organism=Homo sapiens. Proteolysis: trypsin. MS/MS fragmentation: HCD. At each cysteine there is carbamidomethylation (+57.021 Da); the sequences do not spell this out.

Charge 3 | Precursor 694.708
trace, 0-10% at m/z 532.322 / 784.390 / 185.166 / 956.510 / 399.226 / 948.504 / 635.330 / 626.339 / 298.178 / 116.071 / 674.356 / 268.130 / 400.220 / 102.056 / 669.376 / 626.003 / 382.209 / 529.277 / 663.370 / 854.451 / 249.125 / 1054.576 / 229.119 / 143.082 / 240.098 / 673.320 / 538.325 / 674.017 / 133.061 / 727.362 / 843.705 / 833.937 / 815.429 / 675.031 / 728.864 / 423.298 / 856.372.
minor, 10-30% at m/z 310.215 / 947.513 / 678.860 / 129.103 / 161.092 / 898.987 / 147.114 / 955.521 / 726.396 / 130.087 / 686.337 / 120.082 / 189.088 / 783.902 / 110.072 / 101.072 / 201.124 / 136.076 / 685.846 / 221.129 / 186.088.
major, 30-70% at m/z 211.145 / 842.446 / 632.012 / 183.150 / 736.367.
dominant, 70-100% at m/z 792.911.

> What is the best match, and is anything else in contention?
TSPLVLDSNTVTQGHTAGRK
Confidence: near certain, 99%

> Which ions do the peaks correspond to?
y_1 +K (147.114), y_5 (532.322), y_6 +H (669.376), y_9 +TQG (955.521), y_10 +V (1054.576), y_12 2+ +NT (635.330), y_13 2+ +S (678.860), y_14 2+ +D (736.367), y_15 2+ +L (792.911), y_16 2+ +V (842.446), y_17 2+ +L (898.987), y_18 2+ +P (947.513), y_18 3+ (632.012), b_2 +TS (189.088), b_4 +PL (399.226), y_1-H2O (129.103), y_1-NH3 (130.087), y_12-H2O 2+ (626.339), y_14-H2O 2+ (727.362), y_15-H2O 2+ (783.902), y_15-NH3 2+ (784.390), y_16-NH3 2+ (833.937), b_3-H2O (268.130), a_2 (161.092), internal PL-CO (183.150), internal QG (186.088), internal TV (201.124), internal PL (211.145), internal LD (229.119), internal SPL (298.178), internal PLV (310.215), internal PLVL (423.298), internal PLVLD (538.325), Q immonium (101.072), H immonium (110.072)